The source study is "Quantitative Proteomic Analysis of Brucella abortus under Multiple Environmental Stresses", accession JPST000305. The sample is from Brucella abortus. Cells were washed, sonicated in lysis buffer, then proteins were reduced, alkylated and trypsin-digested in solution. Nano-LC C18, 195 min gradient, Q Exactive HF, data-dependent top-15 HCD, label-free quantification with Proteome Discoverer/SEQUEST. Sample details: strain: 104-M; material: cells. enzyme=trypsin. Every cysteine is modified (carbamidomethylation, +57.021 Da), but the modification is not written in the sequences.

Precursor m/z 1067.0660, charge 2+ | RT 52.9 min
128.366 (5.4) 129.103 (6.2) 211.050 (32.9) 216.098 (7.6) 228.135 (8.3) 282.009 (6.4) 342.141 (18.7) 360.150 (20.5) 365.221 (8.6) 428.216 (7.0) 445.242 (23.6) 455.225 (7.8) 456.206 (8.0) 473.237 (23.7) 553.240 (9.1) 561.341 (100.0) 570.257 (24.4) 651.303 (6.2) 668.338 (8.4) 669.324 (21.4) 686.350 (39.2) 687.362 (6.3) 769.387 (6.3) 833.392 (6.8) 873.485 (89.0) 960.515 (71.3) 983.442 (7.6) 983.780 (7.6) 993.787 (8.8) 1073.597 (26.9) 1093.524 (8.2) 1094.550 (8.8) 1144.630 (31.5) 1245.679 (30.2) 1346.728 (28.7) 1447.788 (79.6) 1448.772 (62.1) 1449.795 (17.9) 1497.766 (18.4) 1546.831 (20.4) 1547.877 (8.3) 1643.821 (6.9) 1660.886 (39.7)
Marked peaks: 365.221 [y3 +AFK]; 561.341 [y5 +PV]; 873.485 [y8 +PSQ]; 960.515 [y9 +S]; 1073.597 [y10 +L]; 1144.630 [y11 +A]; 1245.679 [y12 +T]; 1346.728 [y13 +T]; 1447.788 [y14 +T]; 1546.831 [y15 +V]; 1660.886 [y16 +N]; 360.150 [b4]; 473.237 [b5 +I]; 686.350 [b7 +NV]; 129.103 [y1-H2O]; 342.141 [b4-H2O]; 455.225 [b5-H2O]; 456.206 [b5-NH3]; 570.257 [b6-NH3]; 668.338 [b7-H2O]; 669.324 [b7-NH3]; 769.387 [b8-H2O]; 445.242 [a5]; 216.098 [int(TN)]; 228.135 [int(NI)]
Likeliest peptide: SGTNINVTTTALSPSQPVAFK
Estimated confidence: almost certain, 99%
Formula: C93H153N25O32
Monoisotopic mass: 2132.1113 Da
Precursor mass error: +2.9 ppm
Explained intensity: 76%
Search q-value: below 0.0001
Observed mass: 2132.117 Da
Order taken from the database: S1-N4, P14-Q16, P17-V18, A19-K21